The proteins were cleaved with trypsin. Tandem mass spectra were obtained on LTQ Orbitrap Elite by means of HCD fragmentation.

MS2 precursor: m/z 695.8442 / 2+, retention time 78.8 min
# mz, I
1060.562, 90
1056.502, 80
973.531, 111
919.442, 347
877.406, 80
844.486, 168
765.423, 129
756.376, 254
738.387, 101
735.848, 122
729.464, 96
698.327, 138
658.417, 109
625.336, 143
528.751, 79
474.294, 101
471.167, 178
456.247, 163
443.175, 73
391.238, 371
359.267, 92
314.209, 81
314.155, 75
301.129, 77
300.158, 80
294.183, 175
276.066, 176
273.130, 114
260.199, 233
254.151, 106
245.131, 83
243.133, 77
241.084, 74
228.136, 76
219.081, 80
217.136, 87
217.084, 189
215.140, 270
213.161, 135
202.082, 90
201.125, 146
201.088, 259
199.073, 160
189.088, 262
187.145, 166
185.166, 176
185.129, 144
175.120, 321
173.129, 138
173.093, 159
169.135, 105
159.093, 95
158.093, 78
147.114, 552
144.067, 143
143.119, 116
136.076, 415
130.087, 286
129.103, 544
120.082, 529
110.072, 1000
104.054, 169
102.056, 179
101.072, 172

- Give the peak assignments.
  - y1 +K, 147.114
- y2 +I, 260.199
- y3 +V, 359.267
- y4 +D, 474.294
- y6 +AL, 658.417
- y7 +A, 729.464
- y8 +D, 844.486
- y9 +E, 973.531
- y10 +S, 1060.562
- b2 +DT, 217.084
- y1-H2O, 129.103
- y1-NH3, 130.087
- b2-H2O, 199.073
- a2, 189.088
- internal ALD, 300.158
- imm. E, 102.056

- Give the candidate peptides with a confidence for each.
  DTNSEDAALDVIK [secure, 99%]

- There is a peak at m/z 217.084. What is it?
  The ion b2 gives the peak at m/z 217.084; it corresponds to the first 2 residues (DT), charge 1+.

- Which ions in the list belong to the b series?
  b2.